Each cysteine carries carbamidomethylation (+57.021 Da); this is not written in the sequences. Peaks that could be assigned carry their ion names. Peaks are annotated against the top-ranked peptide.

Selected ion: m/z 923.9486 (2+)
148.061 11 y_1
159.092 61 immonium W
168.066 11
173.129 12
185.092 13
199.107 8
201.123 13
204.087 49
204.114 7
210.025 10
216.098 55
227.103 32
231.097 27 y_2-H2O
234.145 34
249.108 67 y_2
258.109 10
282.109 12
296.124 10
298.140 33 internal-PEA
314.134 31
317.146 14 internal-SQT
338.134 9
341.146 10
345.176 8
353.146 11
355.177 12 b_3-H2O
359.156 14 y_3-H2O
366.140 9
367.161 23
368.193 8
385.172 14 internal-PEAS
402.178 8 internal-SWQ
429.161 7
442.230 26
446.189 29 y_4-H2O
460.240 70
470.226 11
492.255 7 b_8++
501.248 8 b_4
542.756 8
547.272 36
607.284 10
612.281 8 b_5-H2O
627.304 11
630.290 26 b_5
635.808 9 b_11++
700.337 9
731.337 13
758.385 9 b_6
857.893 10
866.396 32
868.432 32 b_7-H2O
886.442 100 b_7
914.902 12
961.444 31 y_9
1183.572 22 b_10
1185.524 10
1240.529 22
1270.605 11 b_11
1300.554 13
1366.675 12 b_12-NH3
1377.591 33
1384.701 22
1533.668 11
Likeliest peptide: VSWQEKQPEASISQTE [secure, 99%]
Calculated monoisotopic mass: 1845.8745 Da
Mass error: +4.4 ppm
Matched intensity: 43%
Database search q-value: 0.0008
Protein: Protein mono-ADP-ribosyltransferase PARP4 (Parp4, E9PYK3)
Protein positions: 1202-1217
Taxon: Mus musculus
Precursor neutral mass: 1845.883 Da

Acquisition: No protease step here; the peptides were measured undigested. Instrument for these spectra: Q Exactive.